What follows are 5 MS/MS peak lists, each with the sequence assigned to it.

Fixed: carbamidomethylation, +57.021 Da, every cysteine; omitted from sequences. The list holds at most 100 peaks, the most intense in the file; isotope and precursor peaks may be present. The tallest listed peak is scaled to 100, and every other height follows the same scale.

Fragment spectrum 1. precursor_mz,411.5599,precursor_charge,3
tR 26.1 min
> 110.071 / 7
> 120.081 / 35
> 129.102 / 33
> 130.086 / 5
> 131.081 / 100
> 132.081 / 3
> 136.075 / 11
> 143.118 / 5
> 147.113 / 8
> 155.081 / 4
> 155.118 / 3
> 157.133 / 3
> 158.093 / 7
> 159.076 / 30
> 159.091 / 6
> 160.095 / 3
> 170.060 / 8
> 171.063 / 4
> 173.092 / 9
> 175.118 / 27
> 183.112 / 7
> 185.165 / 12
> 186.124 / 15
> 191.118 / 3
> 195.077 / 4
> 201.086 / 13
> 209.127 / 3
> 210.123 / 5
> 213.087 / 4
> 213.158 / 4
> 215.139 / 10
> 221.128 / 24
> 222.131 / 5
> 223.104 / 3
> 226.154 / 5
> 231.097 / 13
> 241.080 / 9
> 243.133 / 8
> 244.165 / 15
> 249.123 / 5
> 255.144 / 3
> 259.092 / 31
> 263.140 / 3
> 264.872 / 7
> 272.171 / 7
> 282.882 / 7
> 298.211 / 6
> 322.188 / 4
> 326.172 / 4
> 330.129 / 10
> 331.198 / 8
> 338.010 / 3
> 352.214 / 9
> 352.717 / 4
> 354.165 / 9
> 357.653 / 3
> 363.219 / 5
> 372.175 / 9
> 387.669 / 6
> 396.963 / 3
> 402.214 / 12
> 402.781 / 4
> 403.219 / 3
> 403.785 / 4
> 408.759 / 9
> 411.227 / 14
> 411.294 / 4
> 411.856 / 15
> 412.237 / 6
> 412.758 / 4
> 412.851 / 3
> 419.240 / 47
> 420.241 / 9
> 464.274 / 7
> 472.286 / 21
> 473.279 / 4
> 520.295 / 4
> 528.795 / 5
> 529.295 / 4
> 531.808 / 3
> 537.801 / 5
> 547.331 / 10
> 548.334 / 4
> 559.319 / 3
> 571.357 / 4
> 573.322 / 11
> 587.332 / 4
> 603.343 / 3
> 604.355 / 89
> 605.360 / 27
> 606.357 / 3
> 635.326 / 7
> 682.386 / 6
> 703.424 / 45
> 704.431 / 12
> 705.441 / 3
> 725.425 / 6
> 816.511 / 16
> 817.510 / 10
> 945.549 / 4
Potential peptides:
#1 SAEELVGKPFR (confident, 99%)
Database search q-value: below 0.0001 | Precursor neutral mass: 1231.658 Da
Labelled peaks:
120.081 Imm-F
131.081 a2
158.093 y1-17
159.076 b2
173.092 int. AE-28
175.118 y1
185.165 int. LV-28
186.124 int. GK
201.086 int. AE
210.123 y3^2
213.158 int. LV
215.139 int. EL-28
226.154 int. KP
231.097 int. EE-28
241.080 int. EE-18
243.133 int. EL
259.092 int. EE
322.188 y2
330.129 int. AEE
352.214 y6^2
352.717 y6^2+i
354.165 int. EEL-18
372.175 int. EEL
402.214 y3-17
403.219 y3-17+i
408.759 y7^2
419.240 y3
420.241 y3+i
464.274 y8-18^2
473.279 y8^2
528.795 y9-18^2
529.295 y9-18^2+i
537.801 y9^2
547.331 y4
548.334 y4+i
573.322 y10^2
587.332 y5-17
604.355 y5
605.360 y5+i
703.424 y6
704.431 y6+i
705.441 y6+2i
816.511 y7
817.510 y7+i
945.549 y8

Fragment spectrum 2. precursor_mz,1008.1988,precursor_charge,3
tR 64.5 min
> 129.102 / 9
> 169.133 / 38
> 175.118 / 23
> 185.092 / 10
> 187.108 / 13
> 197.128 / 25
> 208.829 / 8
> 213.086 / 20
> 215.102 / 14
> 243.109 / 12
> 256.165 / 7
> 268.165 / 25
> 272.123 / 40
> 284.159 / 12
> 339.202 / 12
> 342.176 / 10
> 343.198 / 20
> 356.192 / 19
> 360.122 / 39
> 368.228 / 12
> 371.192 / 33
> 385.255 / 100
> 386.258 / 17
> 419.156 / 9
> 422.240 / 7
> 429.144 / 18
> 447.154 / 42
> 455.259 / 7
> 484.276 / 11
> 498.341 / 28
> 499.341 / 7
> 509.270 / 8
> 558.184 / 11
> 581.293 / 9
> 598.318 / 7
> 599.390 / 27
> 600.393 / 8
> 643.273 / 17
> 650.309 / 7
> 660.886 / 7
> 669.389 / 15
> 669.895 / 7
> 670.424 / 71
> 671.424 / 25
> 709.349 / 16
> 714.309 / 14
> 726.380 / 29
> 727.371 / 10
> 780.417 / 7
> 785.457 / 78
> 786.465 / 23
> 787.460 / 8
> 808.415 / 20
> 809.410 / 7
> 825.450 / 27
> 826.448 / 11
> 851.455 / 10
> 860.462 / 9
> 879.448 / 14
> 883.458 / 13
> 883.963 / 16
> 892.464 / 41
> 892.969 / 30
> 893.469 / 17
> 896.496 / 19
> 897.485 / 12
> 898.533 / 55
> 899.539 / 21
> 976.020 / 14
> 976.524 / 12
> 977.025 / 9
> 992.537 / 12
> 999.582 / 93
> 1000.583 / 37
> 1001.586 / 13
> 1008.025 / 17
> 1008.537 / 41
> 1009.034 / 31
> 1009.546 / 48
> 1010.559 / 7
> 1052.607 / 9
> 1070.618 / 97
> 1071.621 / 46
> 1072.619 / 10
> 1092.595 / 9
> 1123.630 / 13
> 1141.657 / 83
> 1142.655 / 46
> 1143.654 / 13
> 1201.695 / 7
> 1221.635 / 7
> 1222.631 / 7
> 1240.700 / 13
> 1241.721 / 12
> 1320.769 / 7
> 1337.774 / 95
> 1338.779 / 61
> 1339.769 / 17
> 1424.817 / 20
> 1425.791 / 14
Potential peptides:
#1 DVGVLNQVALTEPDM[+15.9949]SPVAATIDATLPIR (confident, 99%)
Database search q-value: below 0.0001 | Precursor neutral mass: 3021.575 Da
Labelled peaks:
169.133 int. PV-28
175.118 y1
185.092 int. SP
187.108 a2
197.128 int. PV
213.086 int. PD
215.102 b2
243.109 int. NQ
256.165 int. VGV
268.165 int. PVA
272.123 b3
284.159 int. SPV
339.202 int. PVAA
342.176 int. NQV
343.198 a4
356.192 int. LNQ
360.122 int. PDM[+15.9949]
368.228 y3-17
371.192 b4
385.255 y3
386.258 y3+i
447.154 int. PDM[+15.9949]S
455.259 int. VLNQ
484.276 b5
498.341 y4
499.341 y4+i
581.293 b6-17
598.318 b6
599.390 y5
600.393 y5+i
643.273 int. PDM[+15.9949]SPV
660.886 y13-17^2
669.389 y13^2
669.895 y13^2+i
670.424 y6
671.424 y6+i
709.349 b7-17
726.380 b7
785.457 y7
786.465 y7+i
808.415 b8-17
825.450 b8
826.448 b8+i
860.462 y17-64^2
879.448 b9-17
883.458 y17-18^2
883.963 y17-17^2
892.464 y17^2
892.969 y17^2+i
893.469 y17^2+2i
898.533 y8
899.539 y8+i
992.537 b10-17
999.582 y9
1000.583 y9+i
1001.586 y9+2i
1052.607 y10-18
1070.618 y10
1071.621 y10+i
1072.619 y10+2i
1092.595 b11-18
1123.630 y11-18
1141.657 y11
1142.655 y11+i
1143.654 y11+2i
1221.635 b12-18
1222.631 b12-17
1320.769 y13-17
1337.774 y13
1338.779 y13+i
1424.817 y14

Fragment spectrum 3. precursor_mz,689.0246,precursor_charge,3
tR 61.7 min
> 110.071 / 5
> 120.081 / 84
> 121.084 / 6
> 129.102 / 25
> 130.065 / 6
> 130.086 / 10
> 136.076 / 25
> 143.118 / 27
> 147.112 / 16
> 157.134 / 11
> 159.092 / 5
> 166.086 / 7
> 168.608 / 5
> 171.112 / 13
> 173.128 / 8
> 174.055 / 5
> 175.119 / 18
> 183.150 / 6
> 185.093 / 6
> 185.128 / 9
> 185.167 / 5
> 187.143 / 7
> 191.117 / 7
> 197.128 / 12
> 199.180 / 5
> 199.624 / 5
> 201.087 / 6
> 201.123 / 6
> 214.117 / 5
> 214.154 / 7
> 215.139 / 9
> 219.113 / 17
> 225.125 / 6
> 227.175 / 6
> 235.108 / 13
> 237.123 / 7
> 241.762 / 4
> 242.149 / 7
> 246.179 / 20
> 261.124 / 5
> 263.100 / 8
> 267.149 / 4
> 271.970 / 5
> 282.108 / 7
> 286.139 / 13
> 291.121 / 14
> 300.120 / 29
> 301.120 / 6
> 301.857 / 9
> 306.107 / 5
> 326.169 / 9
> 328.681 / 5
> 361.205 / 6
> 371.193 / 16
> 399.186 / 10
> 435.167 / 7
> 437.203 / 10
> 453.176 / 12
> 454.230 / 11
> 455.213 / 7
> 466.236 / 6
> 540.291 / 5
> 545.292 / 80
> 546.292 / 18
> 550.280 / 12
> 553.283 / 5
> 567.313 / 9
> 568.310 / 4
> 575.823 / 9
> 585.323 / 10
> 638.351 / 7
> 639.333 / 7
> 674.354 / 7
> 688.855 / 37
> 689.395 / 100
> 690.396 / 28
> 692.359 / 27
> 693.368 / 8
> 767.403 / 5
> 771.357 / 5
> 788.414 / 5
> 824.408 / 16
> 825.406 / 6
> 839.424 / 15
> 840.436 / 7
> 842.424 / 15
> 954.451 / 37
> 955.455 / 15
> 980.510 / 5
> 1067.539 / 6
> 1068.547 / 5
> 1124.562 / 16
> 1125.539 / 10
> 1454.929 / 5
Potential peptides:
#1 QLETLAEGVGIDFFPSDVK (confident, 99%)
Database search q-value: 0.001 | Precursor neutral mass: 2064.052 Da
Labelled peaks:
120.081 Imm-F
121.084 Imm-F+i
129.102 y1-18
130.086 y1-17
143.118 int. GI-28
147.112 y1
157.134 int. LA-28
171.112 int. GI
185.093 int. PS
185.128 int. LA
187.143 int. TL-28
197.128 int. TL-18
201.087 int. AE
214.117 int. GVG
214.154 a2
215.139 int. TL
225.125 b2-17
235.108 int. DF-28
242.149 b2
246.179 y2
263.100 int. DF
282.108 int. PSD-18
286.139 int. EGV
300.120 int. PSD
301.120 int. PSD+i
361.205 y3
371.193 b3
399.186 int. PSDV
454.230 b4-18
455.213 b4-17
545.292 y5
546.292 y5+i
567.313 b5-18
585.323 b5
638.351 b6-18
639.333 b6-17
674.354 y6-18
692.359 y6
693.368 y6+i
824.408 b8-18
825.406 b8-18+i
839.424 y7
842.424 b8
954.451 y8
955.455 y8+i
980.510 b10-18
1067.539 y9
1068.547 y9+i
1124.562 y10

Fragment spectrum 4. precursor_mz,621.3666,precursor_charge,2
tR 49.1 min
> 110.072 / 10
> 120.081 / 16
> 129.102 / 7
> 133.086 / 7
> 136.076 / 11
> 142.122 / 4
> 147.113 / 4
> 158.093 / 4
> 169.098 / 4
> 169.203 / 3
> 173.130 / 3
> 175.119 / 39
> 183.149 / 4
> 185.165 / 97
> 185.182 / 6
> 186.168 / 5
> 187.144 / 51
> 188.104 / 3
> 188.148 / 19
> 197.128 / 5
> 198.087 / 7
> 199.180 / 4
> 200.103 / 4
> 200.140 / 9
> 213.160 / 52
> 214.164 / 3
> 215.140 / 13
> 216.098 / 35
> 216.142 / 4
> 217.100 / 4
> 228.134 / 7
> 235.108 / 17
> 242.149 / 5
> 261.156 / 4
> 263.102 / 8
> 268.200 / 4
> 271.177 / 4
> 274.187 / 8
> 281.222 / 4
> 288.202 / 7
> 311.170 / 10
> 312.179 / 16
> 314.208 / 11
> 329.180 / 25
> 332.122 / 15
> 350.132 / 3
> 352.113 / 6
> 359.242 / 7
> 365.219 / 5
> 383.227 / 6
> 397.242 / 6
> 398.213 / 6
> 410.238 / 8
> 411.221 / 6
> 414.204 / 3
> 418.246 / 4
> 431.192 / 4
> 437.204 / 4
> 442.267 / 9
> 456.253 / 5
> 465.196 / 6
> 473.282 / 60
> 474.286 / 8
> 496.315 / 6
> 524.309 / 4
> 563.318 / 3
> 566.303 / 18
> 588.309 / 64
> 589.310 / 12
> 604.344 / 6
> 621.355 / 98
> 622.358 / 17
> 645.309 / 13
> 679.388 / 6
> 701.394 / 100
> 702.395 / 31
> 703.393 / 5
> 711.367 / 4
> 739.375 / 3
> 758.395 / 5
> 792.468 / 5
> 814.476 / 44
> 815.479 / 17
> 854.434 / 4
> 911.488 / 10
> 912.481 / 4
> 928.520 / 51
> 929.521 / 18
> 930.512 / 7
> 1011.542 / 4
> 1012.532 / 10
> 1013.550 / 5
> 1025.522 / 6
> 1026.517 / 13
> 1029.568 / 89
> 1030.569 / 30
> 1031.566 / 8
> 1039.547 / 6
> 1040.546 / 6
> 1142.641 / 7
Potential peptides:
#1 VLTNLLDNAIR (confident, 99%)
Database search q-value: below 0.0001 | Precursor neutral mass: 1240.719 Da
Labelled peaks:
158.093 y1-17
175.119 y1
185.165 a2
186.168 a2+i
187.144 int. LT-28
188.104 int. TN-28
197.128 int. LT-18
198.087 int. TN-18
200.140 int. NL-28
213.160 b2
214.164 b2+i
215.140 int. LT
216.098 int. TN
216.142 int. LT+i
217.100 int. TN+i
228.134 int. NL
271.177 y2-17
288.202 y2
311.170 int. LTN-18
314.208 b3
329.180 int. LTN
359.242 y3
410.238 b4-18
411.221 b4-17
442.267 int. LTNL
456.253 y4-17
473.282 y4
474.286 y4+i
524.309 b5-17
563.318 y10-17^2
588.309 y5
589.310 y5+i
701.394 y6
702.395 y6+i
703.393 y6+2i
814.476 y7
815.479 y7+i
911.488 y8-17
928.520 y8
929.521 y8+i
1012.532 y9-17
1029.568 y9
1030.569 y9+i
1031.566 y9+2i
1142.641 y10

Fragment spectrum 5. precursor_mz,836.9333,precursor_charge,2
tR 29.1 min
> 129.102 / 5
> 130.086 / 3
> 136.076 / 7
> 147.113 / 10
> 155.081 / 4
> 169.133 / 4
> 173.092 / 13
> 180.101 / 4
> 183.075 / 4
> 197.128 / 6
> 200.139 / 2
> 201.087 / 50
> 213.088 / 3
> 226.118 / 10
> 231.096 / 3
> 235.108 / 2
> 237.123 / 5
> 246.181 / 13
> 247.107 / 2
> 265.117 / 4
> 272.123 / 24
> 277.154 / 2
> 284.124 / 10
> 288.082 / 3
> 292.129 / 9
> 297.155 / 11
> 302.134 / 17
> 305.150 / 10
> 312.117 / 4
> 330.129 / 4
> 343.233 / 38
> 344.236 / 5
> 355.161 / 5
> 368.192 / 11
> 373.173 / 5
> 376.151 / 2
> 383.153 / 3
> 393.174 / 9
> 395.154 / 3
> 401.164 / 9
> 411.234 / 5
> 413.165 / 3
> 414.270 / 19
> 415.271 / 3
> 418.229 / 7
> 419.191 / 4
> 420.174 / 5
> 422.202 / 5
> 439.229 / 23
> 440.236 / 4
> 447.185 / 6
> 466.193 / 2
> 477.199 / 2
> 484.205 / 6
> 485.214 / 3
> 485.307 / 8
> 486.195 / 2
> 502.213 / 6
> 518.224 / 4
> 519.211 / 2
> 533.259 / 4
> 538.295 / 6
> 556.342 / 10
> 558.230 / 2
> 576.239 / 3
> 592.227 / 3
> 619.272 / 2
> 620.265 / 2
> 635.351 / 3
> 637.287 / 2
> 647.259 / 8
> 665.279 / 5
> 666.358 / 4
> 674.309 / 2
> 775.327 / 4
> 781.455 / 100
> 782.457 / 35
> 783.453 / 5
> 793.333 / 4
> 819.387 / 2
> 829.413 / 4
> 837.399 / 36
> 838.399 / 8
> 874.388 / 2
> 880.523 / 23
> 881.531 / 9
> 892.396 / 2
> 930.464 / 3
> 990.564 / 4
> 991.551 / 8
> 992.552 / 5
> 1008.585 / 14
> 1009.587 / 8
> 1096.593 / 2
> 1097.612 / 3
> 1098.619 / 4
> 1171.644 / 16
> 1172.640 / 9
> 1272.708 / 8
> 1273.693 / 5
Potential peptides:
#1 AEAETYQVPQAAAPVK (confident, 99%)
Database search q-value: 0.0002 | Precursor neutral mass: 1671.852 Da
Labelled peaks:
129.102 y1-18
130.086 y1-17
136.076 Imm-Y
147.113 y1
169.133 int. VP-28
173.092 a2
183.075 b2-18
197.128 int. VP
201.087 b2
213.088 int. ET-18
226.118 int. PQ
231.096 int. ET
237.123 int. TY-28
246.181 y2
247.107 int. TY-18
265.117 int. TY
272.123 b3
284.124 int. AET-18
292.129 int. YQ
297.155 int. PQA
302.134 int. AET
312.117 int. EAE-18
330.129 int. EAE
343.233 y3
344.236 y3+i
368.192 int. PQAA
373.173 a4
383.153 b4-18
393.174 int. TYQ
401.164 b4
414.270 y4
415.271 y4+i
439.229 int. PQAAA
440.236 int. PQAAA+i
484.205 b5-18
485.307 y5
502.213 b5
556.342 y6
647.259 b6-18
665.279 b6
775.327 b7-18
781.455 y8
782.457 y8+i
783.453 y8+2i
793.333 b7
874.388 b8-18
880.523 y9
881.531 y9+i
892.396 b8
991.551 y10-17
992.552 y10-17+i
1008.585 y10
1009.587 y10+i
1171.644 y11
1172.640 y11+i

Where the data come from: Protein cleavage by trypsin. Recorded with HCD fragmentation (instrument: Q Exactive).